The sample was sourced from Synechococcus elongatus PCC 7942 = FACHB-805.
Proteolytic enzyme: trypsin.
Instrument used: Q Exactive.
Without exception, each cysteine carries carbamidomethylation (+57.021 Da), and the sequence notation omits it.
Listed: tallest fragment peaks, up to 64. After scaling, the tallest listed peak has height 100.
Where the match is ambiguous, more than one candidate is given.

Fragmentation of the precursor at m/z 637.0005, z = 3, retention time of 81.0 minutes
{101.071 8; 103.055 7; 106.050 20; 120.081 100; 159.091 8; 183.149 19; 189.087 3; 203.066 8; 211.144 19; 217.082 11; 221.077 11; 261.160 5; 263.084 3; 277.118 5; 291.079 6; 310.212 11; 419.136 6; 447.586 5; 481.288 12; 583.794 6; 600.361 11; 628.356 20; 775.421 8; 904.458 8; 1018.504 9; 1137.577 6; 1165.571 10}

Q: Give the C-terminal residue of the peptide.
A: Serine, symbol S.

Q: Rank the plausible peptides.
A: RLPNFFENFPIVLTDS, 0.99

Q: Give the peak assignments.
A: y1 106.050 | y2 221.077 | b4 481.288 | b5 628.356 | b6 775.421 | b7 904.458 | b8 1018.504 | b9 1165.571 | y2-H2O 203.066 | a5 600.361 | a9 1137.577 | LP-CO internal 183.149 | TD-CO internal 189.087 | LP internal 211.144 | TD internal 217.082 | FE internal 277.118 | PIV internal 310.212 | imm F 120.081

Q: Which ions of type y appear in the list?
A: y1 and y2.

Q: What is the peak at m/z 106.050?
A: m/z 106.050, ion y1, the last residue (S), charge 1+.

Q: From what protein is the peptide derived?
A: Photosystem II CP47 reaction center protein (psbB, P31094), residues 358 to 373.

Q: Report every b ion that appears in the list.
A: b4, b5, b6, b7, b8 and b9.